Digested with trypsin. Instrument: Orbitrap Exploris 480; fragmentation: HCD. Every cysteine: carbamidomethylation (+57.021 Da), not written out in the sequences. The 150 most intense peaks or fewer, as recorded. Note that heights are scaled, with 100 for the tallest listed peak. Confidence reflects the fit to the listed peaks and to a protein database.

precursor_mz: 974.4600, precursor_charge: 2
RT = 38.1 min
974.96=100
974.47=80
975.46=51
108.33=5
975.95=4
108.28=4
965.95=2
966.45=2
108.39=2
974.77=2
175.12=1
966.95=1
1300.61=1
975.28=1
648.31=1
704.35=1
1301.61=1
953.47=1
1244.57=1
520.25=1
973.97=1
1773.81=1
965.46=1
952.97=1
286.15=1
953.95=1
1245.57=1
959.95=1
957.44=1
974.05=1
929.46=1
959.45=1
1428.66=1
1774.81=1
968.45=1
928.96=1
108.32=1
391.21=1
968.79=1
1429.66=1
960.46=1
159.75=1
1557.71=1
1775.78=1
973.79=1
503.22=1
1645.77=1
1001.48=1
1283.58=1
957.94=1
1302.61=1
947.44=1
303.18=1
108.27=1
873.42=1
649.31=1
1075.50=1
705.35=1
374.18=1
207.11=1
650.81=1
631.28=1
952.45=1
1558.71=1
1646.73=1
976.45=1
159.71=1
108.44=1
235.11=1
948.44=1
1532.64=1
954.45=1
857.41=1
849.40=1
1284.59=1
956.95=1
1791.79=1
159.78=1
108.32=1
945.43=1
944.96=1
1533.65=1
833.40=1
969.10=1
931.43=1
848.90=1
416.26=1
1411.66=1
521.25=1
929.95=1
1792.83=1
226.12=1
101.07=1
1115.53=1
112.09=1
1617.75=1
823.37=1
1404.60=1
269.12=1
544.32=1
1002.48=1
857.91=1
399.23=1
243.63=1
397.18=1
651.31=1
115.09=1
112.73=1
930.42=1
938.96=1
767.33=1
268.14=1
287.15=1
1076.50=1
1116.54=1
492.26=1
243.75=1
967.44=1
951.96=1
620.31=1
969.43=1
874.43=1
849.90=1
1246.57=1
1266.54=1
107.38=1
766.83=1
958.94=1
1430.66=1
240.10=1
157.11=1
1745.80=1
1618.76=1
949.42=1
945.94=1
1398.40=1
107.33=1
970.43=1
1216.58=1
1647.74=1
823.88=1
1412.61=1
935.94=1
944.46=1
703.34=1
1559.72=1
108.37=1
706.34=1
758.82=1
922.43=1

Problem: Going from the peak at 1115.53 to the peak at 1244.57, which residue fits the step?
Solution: The step is 129.04; glutamate (E) has residue mass 129.04 and matches it.

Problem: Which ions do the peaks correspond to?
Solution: 175.12 y_1 +R, 303.18 y_2 +Q, 416.26 y_3 +I, 544.32 y_4 +Q, 704.35 y_5 +C, 833.40 y_6 +E, 947.44 y_7 +N, 1075.50 y_8 +Q, 1300.61 y_10 +PQ, 650.81 y_10++, 1428.66 y_11 +Q, 1557.71 y_12 +E, 857.41 y_13++ +R, 235.11 b_2 +SF, 391.21 b_3 +R, 520.25 b_4 +E, 648.31 b_5 +Q, 873.42 b_7 +PQ, 1001.48 b_8 +Q, 1115.53 b_9 +N, 1244.57 b_10 +E, 1404.60 b_11 +C, 766.83 b_12++ +Q, 823.37 b_13++ +I, 1773.81 b_14 +Q, 157.11 y_1-H2O, 286.15 y_2-NH3, 399.23 y_3-NH3, 930.42 y_7-NH3, 1283.58 y_10-NH3, 848.90 y_13-NH3++, 922.43 y_14-NH3++, 374.18 b_3-NH3, 503.22 b_4-NH3, 631.28 b_5-NH3, 207.11 a_2, 492.26 a_4, 1745.80 a_14, 965.46 precursor-H2O++, 965.95 precursor-NH3++, 226.12 QP internal, 101.07 immonium Q, 112.09 immonium R-NH3, 287.15 y_2-NH3 M+1, 521.25 b_4 M+1, 649.31 b_5 M+1, 651.31 y_10++ M+1, 705.35 y_5 M+1, 767.33 b_12++ M+1, 849.40 y_13-NH3++ M+1, 849.90 y_13-NH3++ M+2, 857.91 y_13++ M+1, 948.44 y_7 M+1, 966.45 precursor-NH3++ M+1, 966.95 precursor-NH3++ M+2, 967.44 precursor-NH3++ M+3, 1002.48 b_8 M+1, 1076.50 y_8 M+1, 1116.54 b_9 M+1, 1245.57 b_10 M+1, 1246.57 b_10 M+2, 1284.59 y_10-NH3 M+1, 1301.61 y_10 M+1, 1302.61 y_10 M+2, 1429.66 y_11 M+1, 1430.66 y_11 M+2, 1558.71 y_12 M+1, 1559.72 y_12 M+2, 1774.81 b_14 M+1

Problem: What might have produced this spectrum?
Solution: SFREQPQQNECQIQR, high, 99%

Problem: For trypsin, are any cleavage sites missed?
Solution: Yes, 1: after R3.

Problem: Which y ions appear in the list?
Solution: y1, y2, y3, y4, y5, y6, y7, y8, y10, y11, y12 and y13.